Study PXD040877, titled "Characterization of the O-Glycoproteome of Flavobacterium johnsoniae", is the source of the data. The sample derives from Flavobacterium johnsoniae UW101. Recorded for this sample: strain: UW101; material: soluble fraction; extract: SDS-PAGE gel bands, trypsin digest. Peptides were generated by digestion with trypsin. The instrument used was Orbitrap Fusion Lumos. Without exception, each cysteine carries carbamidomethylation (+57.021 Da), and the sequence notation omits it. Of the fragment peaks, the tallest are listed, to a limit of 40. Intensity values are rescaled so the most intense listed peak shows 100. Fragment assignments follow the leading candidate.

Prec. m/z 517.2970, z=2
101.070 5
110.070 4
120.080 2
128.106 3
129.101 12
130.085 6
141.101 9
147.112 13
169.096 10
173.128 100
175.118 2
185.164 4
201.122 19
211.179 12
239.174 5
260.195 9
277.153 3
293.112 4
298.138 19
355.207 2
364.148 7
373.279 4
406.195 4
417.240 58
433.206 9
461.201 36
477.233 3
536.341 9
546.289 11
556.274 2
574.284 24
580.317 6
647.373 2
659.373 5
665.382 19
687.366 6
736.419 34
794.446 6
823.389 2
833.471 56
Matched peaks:
147.112 → y1+
260.195 → y2+
373.279 → y3+
536.341 → y4+
665.382 → y5+
736.419 → y6+
833.471 → y7+
417.240 → y7++
201.122 → b2+
129.101 → y1-H2O+
130.085 → y1-NH3+
647.373 → y5-H2O+
173.128 → a2+
141.101 → int PA-CO
169.096 → int PA
277.153 → int YI
293.112 → int EY
298.138 → int PAE
364.148 → int AEY
406.195 → int EYI
461.201 → int PAEY
477.233 → int AEYI
574.284 → int PAEYI
687.366 → int PAEYIL
Best match: TVPAEYILK (0.99)
Modifications: none
Theoretical neutral mass: 1032.5855 Da
Share of listed intensity explained: 85%
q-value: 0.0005
Protein match: GldN (gldN, A5FIT1)
Protein positions: 182-190
Measured neutral mass: 1032.579 Da